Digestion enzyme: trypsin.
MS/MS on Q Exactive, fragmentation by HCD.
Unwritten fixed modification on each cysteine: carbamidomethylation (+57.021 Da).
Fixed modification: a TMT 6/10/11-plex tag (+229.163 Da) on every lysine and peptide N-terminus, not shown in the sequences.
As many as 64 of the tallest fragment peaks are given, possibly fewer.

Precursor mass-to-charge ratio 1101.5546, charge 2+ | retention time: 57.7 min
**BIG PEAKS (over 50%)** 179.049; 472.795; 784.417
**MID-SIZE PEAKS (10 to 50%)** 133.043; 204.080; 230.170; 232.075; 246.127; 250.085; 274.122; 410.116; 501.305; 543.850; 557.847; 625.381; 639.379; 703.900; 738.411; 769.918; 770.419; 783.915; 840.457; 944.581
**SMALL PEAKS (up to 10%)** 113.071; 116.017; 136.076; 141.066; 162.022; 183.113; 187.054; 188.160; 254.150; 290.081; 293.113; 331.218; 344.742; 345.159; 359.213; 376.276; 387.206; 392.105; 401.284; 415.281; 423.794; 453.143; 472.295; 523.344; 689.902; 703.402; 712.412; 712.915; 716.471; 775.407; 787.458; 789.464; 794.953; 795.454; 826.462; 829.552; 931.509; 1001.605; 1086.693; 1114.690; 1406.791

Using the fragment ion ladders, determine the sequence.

The precursor appears at m/z 1101.5546 with charge 2+; its neutral mass is 2201.095 Da.

We read the y series from the C-terminus, starting from water plus a proton (19.018):
y1 179.049: +160.031 = C(+57.02)
y2 250.085: +71.036 = A
y3 410.116: +160.031 = C(+57.02)
Whole peptide (MH+) minus the last y ion: 1791.99 = a gap of unknown composition

The b ladder begins at 1.007 (a proton) and is read from the N-terminus:
b1 359.213: +358.206 = E with the terminal +229.16
b2 716.471: +357.258 = K(+229.16)
b3 829.552: +113.081 = L/I
b4 944.581: +115.029 = D
b5 1001.605: +57.024 = G
b6 1114.690: +113.085 = L/I
b8 1406.791: +292.101 = tentatively E + Y, order unknown

Joining the ladders at b 1406.791 and y 410.116: 386.20 = a gap of unknown composition

Result: EKLDGL[gap 292.101][gap 386.20]CAC, incomplete where a mass is shown. I and L are not distinguished.

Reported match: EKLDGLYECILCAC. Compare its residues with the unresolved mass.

YE accounts for the 292.101 gap (calc. 292.106).
C[+57.0215]IL accounts for the 386.20 gap (calc. 386.199).
The peptide's calculated mass is 2201.094 Da.

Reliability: firm, 99%
Peak labels: 179.049 -> y1, 250.085 -> y2, 410.116 -> y3, 359.213 -> b1, 716.471 -> b2, 829.552 -> b3, 944.581 -> b4, 1001.605 -> b5, 1114.690 -> b6, 639.379 -> b7 2+, 1406.791 -> b8, 703.900 -> b8 2+, 783.915 -> b9 2+, 840.457 -> b10 2+, 232.075 -> y2-H2O, 392.105 -> y3-H2O, 775.407 -> b9-NH3 2+, 331.218 -> a1, 1086.693 -> a6, 345.159 -> internal LCA, 387.206 -> internal CIL, 453.143 -> internal YEC, 133.043 -> C(cam) immonium, 136.076 -> Y immonium, 230.170 -> intact tag, 784.417 -> b9 2+ isotope